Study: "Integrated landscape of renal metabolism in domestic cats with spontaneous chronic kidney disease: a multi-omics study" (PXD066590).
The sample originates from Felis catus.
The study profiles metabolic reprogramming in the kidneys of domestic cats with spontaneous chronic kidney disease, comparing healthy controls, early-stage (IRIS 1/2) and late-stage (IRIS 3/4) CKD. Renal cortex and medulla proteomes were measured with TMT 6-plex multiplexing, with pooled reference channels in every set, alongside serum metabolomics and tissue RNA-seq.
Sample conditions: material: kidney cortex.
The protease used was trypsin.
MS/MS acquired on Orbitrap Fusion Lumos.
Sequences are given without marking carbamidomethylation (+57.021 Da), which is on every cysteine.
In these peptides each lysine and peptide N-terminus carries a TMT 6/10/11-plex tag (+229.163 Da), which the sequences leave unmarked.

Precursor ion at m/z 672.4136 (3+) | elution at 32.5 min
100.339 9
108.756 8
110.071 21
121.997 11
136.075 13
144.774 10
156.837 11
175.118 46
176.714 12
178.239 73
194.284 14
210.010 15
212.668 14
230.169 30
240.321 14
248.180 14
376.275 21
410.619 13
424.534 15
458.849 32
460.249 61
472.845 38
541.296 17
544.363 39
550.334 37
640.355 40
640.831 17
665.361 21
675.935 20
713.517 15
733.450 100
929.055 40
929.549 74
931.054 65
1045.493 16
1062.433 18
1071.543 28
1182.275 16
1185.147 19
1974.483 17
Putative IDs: {"KKPPPDDIYVR": "90%"}
Modified residues: only the fixed ones | Formula: C85[13C]12H158N19[15N]3O23 | Mass error: +0.3 ppm | Share of listed intensity explained: 30% | Backbone bonds with an ion: 4 of 10 | Protein's organism: Felis catus | Order taken from the database: K1-K2, P3-D6, I8-V10
Interpreted peaks:
136.075: immonium Y
175.118: y1
230.169: intact tag
472.845: b2²⁺
550.334: y4
665.361: y5
675.935: b6²⁺
733.450: b7²⁺
1071.543: y9